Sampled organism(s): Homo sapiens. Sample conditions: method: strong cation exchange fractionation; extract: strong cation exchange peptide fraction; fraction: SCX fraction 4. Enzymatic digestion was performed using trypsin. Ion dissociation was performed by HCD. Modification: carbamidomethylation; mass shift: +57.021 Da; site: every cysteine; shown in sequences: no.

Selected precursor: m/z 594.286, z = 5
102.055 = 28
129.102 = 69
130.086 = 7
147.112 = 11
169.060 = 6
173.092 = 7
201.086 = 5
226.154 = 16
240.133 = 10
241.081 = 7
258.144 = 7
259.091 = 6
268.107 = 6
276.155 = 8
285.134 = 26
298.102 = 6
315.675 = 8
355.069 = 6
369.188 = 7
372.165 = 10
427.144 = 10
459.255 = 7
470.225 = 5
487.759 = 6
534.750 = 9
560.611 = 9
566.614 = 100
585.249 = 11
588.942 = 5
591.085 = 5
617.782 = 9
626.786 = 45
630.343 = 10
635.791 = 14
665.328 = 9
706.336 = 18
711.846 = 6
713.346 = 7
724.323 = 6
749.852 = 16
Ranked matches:
1) EGEELKPEDKDPRDPEESKEPKEEK | probable
Modifications: none
Molecular formula: C124H199N33O51
Bond coverage: 6 of 24
From protein: Neuroendocrine secretory protein 55 (GNAS, O95467)
Precursor neutral mass: 2966.394 Da
Residues whose order the peaks leave open: E1-D11, P12-D14, P15-E17, S18-E20, P21-E23
Assigned peaks: y1 +K 147.112, y2 +E 276.155, y5 +PKE 630.343, y5^2 315.675, y8^2 +SKE 487.759, y11^2 +PEE 665.328, y14^3 +PRD 566.614, b11^2 635.791, y1-18 129.102, y1-17 130.086, y2-18 258.144, b2-18 169.060, b3-18 298.102, b4-18 427.144, b11-18^2 626.786, a1 102.055, int. KP 226.154, int. EE-18 241.081, int. EE 259.091, int. DPR 369.188, int. KPED 470.225, int. PEDKD 585.249, int. PRDPEE 724.323